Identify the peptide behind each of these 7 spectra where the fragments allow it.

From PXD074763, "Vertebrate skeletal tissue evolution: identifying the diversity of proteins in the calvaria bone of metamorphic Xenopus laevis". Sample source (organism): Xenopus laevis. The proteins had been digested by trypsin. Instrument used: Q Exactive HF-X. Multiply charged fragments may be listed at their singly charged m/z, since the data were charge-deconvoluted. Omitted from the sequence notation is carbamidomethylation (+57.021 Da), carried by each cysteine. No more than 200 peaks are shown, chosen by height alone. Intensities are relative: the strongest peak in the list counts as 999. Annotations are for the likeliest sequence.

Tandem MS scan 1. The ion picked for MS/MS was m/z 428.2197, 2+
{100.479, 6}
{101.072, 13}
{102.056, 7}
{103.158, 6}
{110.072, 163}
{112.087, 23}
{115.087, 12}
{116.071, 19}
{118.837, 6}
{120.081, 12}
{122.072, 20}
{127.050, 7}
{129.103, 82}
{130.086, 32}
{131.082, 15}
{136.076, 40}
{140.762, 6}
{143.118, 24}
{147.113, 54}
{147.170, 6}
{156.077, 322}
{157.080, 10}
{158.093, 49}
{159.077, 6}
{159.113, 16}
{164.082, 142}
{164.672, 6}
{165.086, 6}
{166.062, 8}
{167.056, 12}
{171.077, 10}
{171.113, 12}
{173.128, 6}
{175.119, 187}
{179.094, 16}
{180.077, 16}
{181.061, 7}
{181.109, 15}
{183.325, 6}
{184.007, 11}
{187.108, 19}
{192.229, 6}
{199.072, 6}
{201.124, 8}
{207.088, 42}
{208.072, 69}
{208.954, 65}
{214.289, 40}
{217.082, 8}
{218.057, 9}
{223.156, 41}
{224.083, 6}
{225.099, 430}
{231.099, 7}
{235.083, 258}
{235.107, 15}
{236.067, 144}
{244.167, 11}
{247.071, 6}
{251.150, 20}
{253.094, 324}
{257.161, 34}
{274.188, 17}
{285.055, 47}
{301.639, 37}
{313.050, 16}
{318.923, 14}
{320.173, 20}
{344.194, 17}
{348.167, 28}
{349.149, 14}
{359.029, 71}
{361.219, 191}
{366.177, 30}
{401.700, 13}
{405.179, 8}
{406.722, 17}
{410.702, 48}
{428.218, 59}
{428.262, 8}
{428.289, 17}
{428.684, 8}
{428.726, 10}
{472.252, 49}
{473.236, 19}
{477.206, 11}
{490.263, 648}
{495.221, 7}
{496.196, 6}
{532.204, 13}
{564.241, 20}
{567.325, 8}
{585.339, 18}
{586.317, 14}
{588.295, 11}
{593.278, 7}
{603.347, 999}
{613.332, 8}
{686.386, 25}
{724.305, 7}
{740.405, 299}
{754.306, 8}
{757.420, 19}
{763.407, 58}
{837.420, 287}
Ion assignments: 175.119 -> y1+ +R, 490.263 -> y4+ +DSL, 603.347 -> y5+ +L, 740.405 -> y6+ +H, 253.094 -> b2+ +DH, 366.177 -> b3+ +L, 158.093 -> y1-NH3+, 472.252 -> y4-H2O+, 473.236 -> y4-NH3+, 585.339 -> y5-H2O+, 586.317 -> y5-NH3+, 235.083 -> b2-H2O+, 348.167 -> b3-H2O+, 225.099 -> a2+, 428.218 -> precursor++, 173.128 -> int SL-CO, 201.124 -> int SL, 223.156 -> int HL-CO, 251.150 -> int HL, 110.072 -> imm H, 112.087 -> imm R-NH3
Candidate: DHLDSLR, more likely than not, 65% / DHLNTQK, less likely, 30%
More than one peptide fits the precursor and some of the fragments.
Precursor neutral mass: 854.425 Da

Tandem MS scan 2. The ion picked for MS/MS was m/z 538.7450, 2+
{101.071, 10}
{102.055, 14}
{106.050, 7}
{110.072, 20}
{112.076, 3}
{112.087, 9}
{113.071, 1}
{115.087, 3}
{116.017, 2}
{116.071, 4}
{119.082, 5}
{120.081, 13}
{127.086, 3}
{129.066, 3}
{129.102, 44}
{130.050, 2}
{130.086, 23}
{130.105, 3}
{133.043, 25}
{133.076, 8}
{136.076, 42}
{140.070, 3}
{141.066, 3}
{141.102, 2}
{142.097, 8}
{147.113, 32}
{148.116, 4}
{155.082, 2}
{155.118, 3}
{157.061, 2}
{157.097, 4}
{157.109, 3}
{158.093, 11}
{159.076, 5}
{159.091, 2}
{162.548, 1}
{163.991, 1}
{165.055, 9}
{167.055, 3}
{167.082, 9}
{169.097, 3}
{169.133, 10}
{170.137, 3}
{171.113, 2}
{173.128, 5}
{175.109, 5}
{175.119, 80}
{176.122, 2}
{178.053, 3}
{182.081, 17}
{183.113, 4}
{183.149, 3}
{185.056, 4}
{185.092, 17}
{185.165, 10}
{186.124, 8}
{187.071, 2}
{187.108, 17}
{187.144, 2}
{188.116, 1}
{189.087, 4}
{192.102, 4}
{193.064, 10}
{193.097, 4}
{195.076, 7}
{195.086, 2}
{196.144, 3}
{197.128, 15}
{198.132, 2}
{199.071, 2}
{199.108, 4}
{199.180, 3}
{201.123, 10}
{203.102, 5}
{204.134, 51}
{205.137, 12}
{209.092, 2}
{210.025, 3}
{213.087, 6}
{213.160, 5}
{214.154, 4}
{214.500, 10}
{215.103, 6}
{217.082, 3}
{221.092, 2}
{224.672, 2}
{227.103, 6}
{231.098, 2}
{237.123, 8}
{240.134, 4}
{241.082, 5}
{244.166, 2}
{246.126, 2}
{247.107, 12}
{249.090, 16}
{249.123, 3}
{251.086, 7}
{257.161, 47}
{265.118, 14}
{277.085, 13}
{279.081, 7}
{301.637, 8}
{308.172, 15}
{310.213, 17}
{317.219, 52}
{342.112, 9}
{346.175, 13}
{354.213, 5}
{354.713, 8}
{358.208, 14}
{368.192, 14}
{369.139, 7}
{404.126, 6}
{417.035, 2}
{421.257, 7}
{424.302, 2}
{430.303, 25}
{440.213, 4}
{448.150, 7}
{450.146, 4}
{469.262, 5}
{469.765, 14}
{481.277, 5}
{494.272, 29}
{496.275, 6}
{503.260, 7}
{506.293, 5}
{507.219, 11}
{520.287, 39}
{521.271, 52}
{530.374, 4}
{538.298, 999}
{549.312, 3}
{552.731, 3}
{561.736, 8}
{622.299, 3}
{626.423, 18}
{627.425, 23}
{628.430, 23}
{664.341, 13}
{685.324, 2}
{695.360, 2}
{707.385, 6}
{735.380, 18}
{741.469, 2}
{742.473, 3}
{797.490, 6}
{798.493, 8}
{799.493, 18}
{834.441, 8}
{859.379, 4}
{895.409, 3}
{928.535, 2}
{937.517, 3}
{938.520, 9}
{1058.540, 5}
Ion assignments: 182.081 -> y1+ +Y, 342.112 -> y2+ +C, 171.113 -> b2+ +LG, 308.172 -> b3+ +H, 421.257 -> b4+ +I, 549.312 -> b5+ +Q, 664.341 -> b6+ +D, 735.380 -> b7+ +A, 368.192 -> b7++, 895.409 -> b8+ +C, 707.385 -> a7+, 101.071 -> imm Q, 110.072 -> imm H, 133.043 -> imm C(cam), 136.076 -> imm Y
Candidate: LGHIQDACY, more likely than not, 65%
Precursor neutral mass: 1075.475 Da

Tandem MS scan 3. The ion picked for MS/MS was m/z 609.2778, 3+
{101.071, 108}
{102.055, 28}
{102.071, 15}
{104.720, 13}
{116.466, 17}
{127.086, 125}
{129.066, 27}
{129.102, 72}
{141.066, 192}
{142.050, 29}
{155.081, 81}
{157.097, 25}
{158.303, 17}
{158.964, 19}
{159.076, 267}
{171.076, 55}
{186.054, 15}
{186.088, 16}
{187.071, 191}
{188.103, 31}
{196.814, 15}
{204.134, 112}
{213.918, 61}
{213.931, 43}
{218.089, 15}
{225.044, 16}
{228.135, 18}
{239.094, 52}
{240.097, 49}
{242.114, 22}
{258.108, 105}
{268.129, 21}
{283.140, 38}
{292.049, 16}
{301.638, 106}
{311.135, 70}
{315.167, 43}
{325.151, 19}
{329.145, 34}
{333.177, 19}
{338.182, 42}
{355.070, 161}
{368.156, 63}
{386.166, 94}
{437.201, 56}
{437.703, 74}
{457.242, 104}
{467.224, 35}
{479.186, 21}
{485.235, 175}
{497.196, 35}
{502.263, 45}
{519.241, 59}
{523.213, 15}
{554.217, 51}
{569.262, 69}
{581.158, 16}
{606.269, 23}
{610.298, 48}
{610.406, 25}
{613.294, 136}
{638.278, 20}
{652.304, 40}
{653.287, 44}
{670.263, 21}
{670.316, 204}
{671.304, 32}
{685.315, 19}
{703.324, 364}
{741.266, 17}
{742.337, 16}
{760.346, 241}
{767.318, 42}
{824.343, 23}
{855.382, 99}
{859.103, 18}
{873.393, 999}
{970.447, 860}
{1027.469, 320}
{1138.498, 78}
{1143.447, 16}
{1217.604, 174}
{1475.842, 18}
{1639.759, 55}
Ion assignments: 204.134 -> y2+ +GK, 333.177 -> y3+ +E, 519.241 -> y5+ +GE, 606.269 -> y6+ +S, 703.324 -> y7+ +P, 760.346 -> y8+ +G, 873.393 -> y9+ +P(+15.99), 437.201 -> y9++, 970.447 -> y10+ +P, 1027.469 -> y11+ +G, 1639.759 -> y18+, 187.071 -> b2+ +GE, 671.304 -> b8+, 129.102 -> y1-H2O+, 315.167 -> y3-H2O+, 685.315 -> y7-H2O+, 742.337 -> y8-H2O+, 855.382 -> y9-H2O+, 1138.498 -> y12-NH3+, 569.262 -> y12-H2O++, 497.196 -> b6-H2O+, 554.217 -> b7-H2O+, 653.287 -> b8-H2O+, 159.076 -> a2+, 127.086 -> int GP-CO, 129.066 -> int AG, 155.081 -> int GP, 157.097 -> int GV, 171.076 -> int P(+15.99)G, 186.088 -> int QG, 228.135 -> int VQ, 240.097 -> int P(+15.99)GS-H2O, 242.114 -> int GPS, 258.108 -> int P(+15.99)GS, 268.129 -> int GPP(+15.99), 283.140 -> int QGP, 325.151 -> int GPP(+15.99)G, 329.145 -> int P(+15.99)GSA, 386.166 -> int P(+15.99)GSAG, 485.235 -> int P(+15.99)GSAGV, 101.071 -> imm Q, 102.055 -> imm E
Candidate: GEP(+15.99)GSAGVQGPP(+15.99)GPSGEEGK, more likely than not, 70%
Precursor neutral mass: 1824.812 Da

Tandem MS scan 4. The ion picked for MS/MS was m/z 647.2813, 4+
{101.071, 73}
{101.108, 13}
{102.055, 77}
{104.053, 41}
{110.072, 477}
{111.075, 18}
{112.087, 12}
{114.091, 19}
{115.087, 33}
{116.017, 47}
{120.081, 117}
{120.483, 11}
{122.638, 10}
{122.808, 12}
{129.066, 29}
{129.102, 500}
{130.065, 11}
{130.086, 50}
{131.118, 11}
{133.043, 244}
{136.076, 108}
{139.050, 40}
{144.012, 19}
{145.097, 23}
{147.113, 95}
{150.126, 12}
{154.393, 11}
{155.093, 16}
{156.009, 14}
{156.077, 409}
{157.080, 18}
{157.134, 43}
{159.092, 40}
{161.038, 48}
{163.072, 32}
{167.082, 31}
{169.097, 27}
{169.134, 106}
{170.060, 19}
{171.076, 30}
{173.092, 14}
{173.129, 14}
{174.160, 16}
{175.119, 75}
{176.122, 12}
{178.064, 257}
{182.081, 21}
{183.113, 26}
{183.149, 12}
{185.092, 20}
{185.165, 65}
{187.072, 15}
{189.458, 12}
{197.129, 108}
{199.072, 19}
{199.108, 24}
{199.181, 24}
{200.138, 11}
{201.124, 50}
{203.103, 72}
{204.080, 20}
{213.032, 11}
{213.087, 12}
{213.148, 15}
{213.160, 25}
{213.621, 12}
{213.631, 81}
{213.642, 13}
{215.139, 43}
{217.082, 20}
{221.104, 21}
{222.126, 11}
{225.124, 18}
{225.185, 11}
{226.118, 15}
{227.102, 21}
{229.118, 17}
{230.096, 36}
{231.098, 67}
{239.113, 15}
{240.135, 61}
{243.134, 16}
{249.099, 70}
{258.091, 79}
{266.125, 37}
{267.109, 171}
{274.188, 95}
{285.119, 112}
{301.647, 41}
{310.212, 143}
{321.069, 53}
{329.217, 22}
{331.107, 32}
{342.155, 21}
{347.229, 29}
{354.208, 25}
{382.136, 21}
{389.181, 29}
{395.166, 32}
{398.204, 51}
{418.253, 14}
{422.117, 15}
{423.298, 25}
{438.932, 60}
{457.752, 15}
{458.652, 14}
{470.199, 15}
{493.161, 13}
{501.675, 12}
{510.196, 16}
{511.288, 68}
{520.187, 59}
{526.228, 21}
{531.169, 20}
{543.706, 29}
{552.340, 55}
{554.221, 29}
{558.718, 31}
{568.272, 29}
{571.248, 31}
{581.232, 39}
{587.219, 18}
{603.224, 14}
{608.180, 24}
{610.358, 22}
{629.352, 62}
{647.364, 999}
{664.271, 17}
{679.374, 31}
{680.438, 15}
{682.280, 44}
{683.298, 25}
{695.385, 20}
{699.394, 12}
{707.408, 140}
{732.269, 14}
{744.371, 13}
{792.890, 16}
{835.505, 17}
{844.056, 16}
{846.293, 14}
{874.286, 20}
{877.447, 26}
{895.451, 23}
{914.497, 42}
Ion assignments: 156.077 -> y1+ +H, 285.119 -> y2+ +E, 398.204 -> y3+ +I, 511.288 -> y4+ +L, 610.358 -> y5+ +V, 707.408 -> y6+ +P, 354.208 -> y6++, 835.505 -> y7+ +K, 418.253 -> y7++, 744.371 -> y12++, 792.890 -> y13++ +P, 321.069 -> b2+ +CC, 422.117 -> b3+ +T, 608.180 -> b5+ +AD, 874.286 -> b7+ +EH, 501.675 -> b8++ +Q, 267.109 -> y2-H2O+, 133.043 -> a1+, 846.293 -> a7+, 310.212 -> int PVL, 382.136 -> int DEH, 395.166 -> int EHQ, 423.298 -> int PVLI, 510.196 -> int DEHQ, 520.187 -> int PCFD, 552.340 -> int PVLIE, 101.071 -> imm Q, 101.108 -> imm K, 102.055 -> imm E, 110.072 -> imm H, 120.081 -> imm F, 111.075 -> imm H M+1, 157.080 -> y1+ M+1
Candidate: CCTADEHQPCFDTEKPVLIEH, almost certain, 99%
Share of listed intensity explained: 34% | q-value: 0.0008 | Precursor neutral mass: 2585.096 Da | Specificity: one end was not made by the enzyme

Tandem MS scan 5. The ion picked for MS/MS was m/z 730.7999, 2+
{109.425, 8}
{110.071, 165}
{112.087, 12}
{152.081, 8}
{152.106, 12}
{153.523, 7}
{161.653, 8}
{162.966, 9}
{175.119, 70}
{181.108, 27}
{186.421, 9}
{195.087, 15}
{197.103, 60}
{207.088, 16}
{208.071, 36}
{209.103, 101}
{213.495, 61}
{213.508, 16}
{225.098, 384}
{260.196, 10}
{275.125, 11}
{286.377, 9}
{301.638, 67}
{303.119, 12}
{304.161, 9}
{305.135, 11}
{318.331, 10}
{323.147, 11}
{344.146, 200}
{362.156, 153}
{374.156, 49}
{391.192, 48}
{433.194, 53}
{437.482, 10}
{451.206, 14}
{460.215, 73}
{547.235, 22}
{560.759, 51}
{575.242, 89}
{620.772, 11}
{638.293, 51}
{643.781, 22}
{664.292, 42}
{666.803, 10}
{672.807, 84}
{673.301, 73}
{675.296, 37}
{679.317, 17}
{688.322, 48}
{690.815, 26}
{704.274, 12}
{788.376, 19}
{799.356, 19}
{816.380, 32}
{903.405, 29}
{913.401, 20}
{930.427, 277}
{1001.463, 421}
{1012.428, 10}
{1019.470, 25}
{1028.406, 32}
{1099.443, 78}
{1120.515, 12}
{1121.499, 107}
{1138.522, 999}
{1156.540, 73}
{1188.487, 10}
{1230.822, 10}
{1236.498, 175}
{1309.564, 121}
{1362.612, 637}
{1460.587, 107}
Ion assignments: 175.119 -> y1+ +R, 304.161 -> y2+ +E, 391.192 -> y3+ +S, 1028.406 -> y8+, 1099.443 -> y9+ +A, 1236.498 -> y10+ +H, 225.098 -> b2+ +SH, 362.156 -> b3+ +H, 433.194 -> b4+ +A, 547.235 -> b5+ +N, 675.296 -> b6+ +Q, 788.376 -> b7+ +I, 903.405 -> b8+ +D, 460.215 -> y4-H3PO4+, 575.242 -> y5-H3PO4+, 688.322 -> y6-H3PO4+, 816.380 -> y7-H3PO4+, 930.427 -> y8-H3PO4+, 1001.463 -> y9-H3PO4+, 1138.522 -> y10-H3PO4+, 638.293 -> y11-H3PO4++, 207.088 -> b2-H2O+, 344.146 -> b3-H2O+, 1188.487 -> b11-H3PO4+, 197.103 -> a2+, 1460.587 -> precursor+, 181.108 -> int HA-CO, 209.103 -> int HA, 275.125 -> int HH, 323.147 -> int HAN, 451.206 -> int HANQ, 110.071 -> imm H, 112.087 -> imm R-NH3
Candidate: SHHANQIDS(+79.97)SER, highly likely, 95%
Share of listed intensity explained: 69% | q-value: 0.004 | Precursor neutral mass: 1459.585 Da

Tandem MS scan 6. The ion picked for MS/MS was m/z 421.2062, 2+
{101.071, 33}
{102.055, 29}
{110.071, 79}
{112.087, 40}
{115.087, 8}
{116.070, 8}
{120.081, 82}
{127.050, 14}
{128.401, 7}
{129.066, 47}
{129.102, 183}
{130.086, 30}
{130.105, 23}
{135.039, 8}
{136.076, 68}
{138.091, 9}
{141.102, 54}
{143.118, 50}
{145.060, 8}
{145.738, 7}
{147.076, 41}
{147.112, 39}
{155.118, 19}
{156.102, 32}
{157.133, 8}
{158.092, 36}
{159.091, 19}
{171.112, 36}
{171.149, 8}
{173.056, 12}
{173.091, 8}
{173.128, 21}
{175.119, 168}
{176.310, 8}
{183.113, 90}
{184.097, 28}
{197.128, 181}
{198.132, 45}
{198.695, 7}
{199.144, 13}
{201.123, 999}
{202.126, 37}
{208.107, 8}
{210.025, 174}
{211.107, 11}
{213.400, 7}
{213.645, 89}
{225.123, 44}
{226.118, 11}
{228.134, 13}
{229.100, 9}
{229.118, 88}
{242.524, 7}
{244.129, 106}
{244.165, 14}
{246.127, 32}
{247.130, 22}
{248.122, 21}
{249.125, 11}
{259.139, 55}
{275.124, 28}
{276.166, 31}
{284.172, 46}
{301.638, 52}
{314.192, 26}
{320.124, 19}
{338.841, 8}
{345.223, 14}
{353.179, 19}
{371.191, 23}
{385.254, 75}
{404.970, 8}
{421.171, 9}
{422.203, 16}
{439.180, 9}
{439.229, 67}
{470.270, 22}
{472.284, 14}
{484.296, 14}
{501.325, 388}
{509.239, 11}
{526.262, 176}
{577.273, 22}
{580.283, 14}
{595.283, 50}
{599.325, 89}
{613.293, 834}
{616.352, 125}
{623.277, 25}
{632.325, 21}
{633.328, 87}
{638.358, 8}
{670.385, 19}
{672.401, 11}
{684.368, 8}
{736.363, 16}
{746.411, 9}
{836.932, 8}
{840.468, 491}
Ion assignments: 175.119 -> y1+ +R, 276.166 -> y2+ +T, 439.229 -> y3+ +Y, 526.262 -> y4+ +S, 613.293 -> y5+ +S, 229.118 -> b2+ +DL, 158.092 -> y1-NH3+, 259.139 -> y2-NH3+, 509.239 -> y4-NH3+, 595.283 -> y5-H2O+, 211.107 -> b2-H2O+, 201.123 -> a2+, 439.180 -> int SSYT, 112.087 -> imm R-NH3, 136.076 -> imm Y, 202.126 -> a2+ M+1
Candidate: DLSSYTR, almost certain, 99%
Share of listed intensity explained: 43% | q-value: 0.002 | Precursor neutral mass: 840.398 Da

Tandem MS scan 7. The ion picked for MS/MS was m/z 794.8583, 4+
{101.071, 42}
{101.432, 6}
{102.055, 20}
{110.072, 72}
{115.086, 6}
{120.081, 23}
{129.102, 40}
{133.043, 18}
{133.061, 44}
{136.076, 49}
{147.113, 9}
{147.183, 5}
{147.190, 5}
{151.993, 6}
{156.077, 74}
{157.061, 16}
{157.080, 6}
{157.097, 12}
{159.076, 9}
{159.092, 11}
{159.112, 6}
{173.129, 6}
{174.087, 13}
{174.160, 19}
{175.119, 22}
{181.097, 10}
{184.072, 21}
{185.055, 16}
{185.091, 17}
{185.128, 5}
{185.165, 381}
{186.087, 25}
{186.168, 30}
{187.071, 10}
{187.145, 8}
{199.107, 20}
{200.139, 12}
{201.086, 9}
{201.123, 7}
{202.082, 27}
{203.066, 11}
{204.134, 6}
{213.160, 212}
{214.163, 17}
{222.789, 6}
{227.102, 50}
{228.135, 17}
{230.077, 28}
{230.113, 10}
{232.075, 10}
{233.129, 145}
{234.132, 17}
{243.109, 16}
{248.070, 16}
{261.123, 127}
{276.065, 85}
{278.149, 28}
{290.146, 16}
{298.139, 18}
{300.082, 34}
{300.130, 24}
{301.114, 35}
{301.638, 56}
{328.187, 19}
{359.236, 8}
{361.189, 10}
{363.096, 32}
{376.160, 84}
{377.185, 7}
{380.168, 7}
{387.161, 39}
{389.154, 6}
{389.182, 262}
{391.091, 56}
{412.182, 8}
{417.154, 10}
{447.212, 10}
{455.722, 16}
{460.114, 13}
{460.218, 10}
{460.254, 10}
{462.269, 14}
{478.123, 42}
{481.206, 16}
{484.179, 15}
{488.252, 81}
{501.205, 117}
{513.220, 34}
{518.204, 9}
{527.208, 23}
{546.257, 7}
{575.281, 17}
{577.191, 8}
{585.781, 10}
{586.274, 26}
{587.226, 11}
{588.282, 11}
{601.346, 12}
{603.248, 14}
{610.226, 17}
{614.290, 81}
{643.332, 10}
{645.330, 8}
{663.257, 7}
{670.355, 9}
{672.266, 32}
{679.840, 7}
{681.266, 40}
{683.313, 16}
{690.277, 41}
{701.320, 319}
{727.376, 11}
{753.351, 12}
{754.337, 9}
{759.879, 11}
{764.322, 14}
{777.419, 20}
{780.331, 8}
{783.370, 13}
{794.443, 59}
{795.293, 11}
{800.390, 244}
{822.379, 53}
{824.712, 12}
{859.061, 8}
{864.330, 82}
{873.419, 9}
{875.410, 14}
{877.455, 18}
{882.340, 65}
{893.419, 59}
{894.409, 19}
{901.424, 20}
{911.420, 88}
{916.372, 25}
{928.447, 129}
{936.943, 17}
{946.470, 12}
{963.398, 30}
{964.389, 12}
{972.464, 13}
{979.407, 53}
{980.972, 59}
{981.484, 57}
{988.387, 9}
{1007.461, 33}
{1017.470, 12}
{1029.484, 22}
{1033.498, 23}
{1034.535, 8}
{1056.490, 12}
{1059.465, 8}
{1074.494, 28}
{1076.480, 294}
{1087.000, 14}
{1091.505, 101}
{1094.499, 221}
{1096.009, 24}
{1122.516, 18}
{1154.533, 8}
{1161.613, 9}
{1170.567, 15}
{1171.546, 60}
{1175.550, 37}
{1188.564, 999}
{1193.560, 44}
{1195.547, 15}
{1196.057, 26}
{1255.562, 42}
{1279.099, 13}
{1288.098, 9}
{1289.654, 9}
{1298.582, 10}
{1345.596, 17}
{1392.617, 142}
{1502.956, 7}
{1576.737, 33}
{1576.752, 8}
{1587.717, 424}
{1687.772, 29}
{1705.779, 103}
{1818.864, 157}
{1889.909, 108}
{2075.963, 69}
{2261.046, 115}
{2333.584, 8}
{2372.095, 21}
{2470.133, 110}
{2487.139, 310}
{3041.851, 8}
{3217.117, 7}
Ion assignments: 376.160 -> y3+ +HGY, 513.220 -> y4+ +H, 764.322 -> y6+ +NH, 979.407 -> y8+ +NT, 1255.562 -> y10+ +YI, 1392.617 -> y11+ +H, 753.351 -> y12++ +L, 1576.737 -> y13+ +A, 1705.779 -> y14+ +E, 1818.864 -> y15+ +L, 1889.909 -> y16+ +A, 980.972 -> y17++ +A, 2075.963 -> y18+ +D, 2261.046 -> y20+ +AN, 1195.547 -> y21++ +E, 2487.139 -> y22+ +P, 213.160 -> b2+ +IV, 328.187 -> b3+ +D, 603.248 -> b5+ +CD, 690.277 -> b6+ +S, 916.372 -> b8+ +PE, 481.206 -> y8-H2O++, 1074.494 -> y9-H2O+, 1687.772 -> y14-H2O+, 901.424 -> y15-NH3++, 936.943 -> y16-NH3++, 972.464 -> y17-NH3++, 1029.484 -> y18-H2O++, 1087.000 -> y19-NH3++, 1122.516 -> y20-NH3++, 2372.095 -> y21-H2O+, 2470.133 -> y22-NH3+, 672.266 -> b6-H2O+, 185.165 -> a2+, 298.139 -> int PEA, 301.114 -> int AND, 363.096 -> int CDS, 391.091 -> int DCD, 412.182 -> int HHH, 478.123 -> int DCDS, 527.208 -> int PEAND, 102.055 -> imm E, 110.072 -> imm H, 133.043 -> imm C(cam), 136.076 -> imm Y, 186.168 -> a2+ M+1, 214.163 -> b2+ M+1, 1196.057 -> y21++ M+1
Candidate: IVDCDSPEANDAALEALHYINTNHHHGY, almost certain, 99%
Share of listed intensity explained: 32% | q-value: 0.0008 | Precursor neutral mass: 3175.404 Da | Specificity: one end was not made by the enzyme